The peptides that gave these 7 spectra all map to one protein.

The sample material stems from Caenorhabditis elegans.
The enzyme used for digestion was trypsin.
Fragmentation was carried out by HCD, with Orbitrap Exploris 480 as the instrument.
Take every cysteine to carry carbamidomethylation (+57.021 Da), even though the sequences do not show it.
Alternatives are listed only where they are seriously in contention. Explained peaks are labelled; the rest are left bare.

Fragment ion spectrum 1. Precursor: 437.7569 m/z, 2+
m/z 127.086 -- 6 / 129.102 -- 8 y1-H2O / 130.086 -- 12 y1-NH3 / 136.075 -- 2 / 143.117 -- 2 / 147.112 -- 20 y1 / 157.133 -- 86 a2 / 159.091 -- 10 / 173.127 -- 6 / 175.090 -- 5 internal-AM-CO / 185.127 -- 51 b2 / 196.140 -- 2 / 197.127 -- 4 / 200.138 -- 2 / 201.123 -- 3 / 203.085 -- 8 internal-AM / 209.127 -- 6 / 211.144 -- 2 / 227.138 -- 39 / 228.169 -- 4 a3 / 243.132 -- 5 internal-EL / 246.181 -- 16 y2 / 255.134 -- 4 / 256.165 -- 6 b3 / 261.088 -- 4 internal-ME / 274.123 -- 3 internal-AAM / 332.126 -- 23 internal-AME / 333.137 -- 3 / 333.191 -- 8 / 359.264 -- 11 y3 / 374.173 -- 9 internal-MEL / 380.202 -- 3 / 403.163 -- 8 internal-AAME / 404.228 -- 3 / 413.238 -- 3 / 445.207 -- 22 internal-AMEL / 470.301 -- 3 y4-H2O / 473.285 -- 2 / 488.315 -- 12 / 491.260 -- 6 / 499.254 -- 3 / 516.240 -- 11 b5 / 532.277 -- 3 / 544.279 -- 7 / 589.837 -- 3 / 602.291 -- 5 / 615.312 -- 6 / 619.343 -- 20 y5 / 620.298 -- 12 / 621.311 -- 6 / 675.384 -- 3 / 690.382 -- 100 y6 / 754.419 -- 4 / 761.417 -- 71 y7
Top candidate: LAAMELVK
Certainty: 99%
Runners-up: none

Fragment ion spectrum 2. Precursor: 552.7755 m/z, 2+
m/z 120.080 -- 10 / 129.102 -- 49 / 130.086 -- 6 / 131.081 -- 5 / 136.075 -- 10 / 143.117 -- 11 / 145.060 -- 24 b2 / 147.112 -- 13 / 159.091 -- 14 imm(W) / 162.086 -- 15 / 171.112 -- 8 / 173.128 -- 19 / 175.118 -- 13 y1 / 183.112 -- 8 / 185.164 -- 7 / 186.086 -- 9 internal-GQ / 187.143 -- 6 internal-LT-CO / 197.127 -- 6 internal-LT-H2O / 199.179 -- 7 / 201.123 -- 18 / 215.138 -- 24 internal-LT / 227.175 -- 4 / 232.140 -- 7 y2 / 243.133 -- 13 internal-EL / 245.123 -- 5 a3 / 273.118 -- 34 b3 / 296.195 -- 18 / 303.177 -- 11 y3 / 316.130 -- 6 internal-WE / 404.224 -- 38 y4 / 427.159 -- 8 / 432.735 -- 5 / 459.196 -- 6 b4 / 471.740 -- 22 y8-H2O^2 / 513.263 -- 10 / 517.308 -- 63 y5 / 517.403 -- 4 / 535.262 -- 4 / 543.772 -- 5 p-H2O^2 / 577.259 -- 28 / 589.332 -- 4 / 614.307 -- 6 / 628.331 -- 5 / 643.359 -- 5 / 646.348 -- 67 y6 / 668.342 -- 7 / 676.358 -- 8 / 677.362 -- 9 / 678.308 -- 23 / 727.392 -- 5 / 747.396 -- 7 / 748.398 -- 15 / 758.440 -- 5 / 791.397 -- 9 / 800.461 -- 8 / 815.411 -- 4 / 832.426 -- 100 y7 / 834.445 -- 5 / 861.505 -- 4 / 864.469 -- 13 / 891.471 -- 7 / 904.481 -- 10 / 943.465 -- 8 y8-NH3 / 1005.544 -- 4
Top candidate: SGQWELTAGR
Certainty: 99%
Runners-up: none

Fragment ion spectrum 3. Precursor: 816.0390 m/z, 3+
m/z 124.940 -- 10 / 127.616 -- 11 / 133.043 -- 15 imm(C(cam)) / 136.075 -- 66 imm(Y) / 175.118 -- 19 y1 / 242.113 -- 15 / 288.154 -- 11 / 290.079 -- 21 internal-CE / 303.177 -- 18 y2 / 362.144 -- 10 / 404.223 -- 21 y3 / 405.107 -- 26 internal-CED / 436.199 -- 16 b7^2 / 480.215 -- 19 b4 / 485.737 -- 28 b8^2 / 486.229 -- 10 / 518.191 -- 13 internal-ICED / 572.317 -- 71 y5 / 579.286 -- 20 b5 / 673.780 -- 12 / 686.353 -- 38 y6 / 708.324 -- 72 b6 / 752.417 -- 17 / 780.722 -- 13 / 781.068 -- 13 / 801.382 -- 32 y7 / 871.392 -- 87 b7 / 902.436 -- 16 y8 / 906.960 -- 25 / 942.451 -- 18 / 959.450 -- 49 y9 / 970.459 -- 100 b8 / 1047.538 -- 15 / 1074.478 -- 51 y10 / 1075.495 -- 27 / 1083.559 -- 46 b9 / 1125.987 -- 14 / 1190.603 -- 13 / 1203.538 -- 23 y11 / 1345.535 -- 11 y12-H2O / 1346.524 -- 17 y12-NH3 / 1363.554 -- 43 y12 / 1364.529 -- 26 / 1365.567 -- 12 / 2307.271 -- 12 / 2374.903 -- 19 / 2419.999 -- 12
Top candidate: HNDIVEYVICEDGTDNPATQR
Certainty: 99%
Runners-up: none

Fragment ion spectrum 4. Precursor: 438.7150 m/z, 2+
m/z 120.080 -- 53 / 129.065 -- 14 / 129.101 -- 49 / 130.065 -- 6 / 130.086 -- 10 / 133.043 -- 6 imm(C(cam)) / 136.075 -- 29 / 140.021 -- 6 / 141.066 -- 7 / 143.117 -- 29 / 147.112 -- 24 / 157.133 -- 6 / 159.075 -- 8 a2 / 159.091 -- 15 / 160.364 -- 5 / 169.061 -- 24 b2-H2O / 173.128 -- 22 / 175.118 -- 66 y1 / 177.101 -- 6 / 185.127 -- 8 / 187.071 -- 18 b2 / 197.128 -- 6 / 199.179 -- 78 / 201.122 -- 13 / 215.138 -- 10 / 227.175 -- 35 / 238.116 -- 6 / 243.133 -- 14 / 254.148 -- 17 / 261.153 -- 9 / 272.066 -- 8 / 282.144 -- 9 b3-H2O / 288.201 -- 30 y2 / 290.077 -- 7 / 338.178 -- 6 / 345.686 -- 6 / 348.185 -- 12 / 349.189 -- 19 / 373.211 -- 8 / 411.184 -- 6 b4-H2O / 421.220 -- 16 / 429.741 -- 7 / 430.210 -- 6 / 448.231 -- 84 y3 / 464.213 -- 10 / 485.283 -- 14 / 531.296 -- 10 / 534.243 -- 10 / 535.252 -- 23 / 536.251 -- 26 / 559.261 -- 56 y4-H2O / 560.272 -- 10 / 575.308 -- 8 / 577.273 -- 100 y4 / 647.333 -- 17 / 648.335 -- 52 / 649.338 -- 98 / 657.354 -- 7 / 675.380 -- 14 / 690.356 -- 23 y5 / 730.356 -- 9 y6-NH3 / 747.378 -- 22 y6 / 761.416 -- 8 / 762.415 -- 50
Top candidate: EGLECIR
Certainty: 99%
Runners-up: none

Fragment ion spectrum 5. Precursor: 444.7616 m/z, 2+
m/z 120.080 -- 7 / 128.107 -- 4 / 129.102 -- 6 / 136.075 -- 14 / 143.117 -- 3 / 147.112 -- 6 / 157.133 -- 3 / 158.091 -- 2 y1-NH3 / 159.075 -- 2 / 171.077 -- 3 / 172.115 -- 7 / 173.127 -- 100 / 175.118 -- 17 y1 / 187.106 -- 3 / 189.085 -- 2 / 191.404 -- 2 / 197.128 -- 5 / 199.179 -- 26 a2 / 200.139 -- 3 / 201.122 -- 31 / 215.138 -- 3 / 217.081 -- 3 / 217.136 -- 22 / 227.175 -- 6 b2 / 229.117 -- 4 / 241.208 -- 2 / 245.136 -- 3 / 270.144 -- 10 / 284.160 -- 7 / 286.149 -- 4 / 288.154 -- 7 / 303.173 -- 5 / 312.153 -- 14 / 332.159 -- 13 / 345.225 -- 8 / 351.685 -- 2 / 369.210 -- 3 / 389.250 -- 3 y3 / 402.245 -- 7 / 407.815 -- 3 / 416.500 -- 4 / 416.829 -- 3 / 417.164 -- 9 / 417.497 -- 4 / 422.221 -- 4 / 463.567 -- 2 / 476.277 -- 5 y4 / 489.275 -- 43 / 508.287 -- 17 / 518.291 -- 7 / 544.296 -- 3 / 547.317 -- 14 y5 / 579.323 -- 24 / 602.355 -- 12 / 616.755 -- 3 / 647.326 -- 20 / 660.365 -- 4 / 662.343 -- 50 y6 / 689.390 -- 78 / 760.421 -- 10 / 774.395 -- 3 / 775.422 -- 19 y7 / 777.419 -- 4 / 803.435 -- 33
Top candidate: ILDASLTR
Certainty: 99%
Runners-up: none

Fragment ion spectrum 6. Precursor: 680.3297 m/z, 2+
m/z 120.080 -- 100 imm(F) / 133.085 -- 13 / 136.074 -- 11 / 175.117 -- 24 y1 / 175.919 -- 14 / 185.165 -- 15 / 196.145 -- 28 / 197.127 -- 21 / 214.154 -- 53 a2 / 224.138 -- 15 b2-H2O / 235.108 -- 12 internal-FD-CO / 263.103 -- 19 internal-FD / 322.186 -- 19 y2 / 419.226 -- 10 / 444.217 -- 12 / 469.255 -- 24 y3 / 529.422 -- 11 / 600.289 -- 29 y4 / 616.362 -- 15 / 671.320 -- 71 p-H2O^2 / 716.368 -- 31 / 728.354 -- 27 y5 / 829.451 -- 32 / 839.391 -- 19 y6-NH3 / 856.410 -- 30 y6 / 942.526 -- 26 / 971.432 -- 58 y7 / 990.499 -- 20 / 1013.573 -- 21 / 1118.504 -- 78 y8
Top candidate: QLFDQQMFFR
Certainty: 99%
Runners-up: none

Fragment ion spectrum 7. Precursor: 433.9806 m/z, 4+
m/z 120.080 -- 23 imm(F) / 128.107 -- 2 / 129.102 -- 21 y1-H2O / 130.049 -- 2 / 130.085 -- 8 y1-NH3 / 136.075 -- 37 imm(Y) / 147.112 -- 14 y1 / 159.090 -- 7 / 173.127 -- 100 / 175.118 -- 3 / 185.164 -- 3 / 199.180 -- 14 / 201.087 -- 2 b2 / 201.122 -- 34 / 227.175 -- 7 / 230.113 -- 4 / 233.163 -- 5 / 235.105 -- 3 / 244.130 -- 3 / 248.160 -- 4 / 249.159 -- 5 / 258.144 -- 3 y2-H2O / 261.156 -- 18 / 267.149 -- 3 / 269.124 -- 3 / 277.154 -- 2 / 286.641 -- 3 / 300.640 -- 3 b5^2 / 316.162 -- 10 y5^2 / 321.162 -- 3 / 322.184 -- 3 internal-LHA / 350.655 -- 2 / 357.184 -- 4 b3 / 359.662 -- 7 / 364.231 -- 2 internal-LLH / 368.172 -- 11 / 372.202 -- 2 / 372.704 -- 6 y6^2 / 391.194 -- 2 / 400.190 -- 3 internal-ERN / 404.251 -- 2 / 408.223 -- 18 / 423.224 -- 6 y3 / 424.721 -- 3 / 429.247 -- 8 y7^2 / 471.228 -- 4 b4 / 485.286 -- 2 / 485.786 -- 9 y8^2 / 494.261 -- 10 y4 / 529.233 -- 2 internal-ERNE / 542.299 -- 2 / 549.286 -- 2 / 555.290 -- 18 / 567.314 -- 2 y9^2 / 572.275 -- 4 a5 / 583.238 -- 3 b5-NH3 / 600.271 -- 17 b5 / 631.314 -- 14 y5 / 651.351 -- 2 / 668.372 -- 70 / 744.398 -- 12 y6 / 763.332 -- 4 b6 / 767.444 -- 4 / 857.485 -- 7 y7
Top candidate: AERNEYLLLHAFEK
Certainty: 99%
Runners-up: none

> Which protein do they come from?
DNA polymerase (pola-1, C7IVS4).

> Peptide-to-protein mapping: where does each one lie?
SGQWELTAGR (664-673), LAAMELVK (680-687), AERNEYLLLHAFEK (770-783), ILDASLTR (1063-1070), HNDIVEYVICEDGTDNPATQR (1136-1156), EGLECIR (1333-1339), QLFDQQMFFR (1353-1362).

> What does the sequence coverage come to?
Together they cover 78 out of 1456 residues (5%).